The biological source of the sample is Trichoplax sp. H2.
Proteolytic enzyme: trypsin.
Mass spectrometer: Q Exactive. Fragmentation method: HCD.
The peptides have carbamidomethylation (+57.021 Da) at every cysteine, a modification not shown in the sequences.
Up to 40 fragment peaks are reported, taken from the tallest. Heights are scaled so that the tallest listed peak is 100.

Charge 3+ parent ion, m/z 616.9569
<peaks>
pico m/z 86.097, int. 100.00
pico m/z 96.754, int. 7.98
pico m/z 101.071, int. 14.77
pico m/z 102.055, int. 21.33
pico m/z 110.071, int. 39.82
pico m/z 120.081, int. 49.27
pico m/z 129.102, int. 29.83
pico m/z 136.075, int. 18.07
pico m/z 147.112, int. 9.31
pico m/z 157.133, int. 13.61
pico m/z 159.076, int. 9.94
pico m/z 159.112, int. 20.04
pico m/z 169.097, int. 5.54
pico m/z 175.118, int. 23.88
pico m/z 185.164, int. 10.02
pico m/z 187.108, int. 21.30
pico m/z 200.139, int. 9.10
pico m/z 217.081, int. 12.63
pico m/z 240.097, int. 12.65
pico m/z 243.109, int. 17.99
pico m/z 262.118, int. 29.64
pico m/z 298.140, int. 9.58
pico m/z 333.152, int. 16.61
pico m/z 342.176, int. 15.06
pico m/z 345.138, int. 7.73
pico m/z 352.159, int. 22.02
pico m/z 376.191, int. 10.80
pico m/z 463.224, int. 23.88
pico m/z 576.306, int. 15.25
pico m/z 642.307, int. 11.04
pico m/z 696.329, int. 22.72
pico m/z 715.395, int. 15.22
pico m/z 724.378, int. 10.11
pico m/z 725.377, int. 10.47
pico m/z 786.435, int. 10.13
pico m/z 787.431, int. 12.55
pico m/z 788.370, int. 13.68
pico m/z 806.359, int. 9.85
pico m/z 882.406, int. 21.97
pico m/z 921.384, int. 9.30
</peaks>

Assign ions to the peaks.
175.12 y1 +R | 376.19 y3 +SN | 463.22 y4 +S | 576.31 y5 +I | 806.36 y7 +DD | 921.38 y8 +D | 243.11 b2 +NQ | 342.18 b3 +V | 86.10 L/I immonium | 101.07 Q immonium | 102.06 E immonium

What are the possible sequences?
NQVLSAESVDDDISSNR (firm)

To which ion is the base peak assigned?
For m/z 86.097, the assignment is L/I immonium: the immonium ion of leucine or isoleucine.

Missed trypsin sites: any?
It has none.

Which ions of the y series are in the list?
y1, y3, y4, y5, y7 and y8.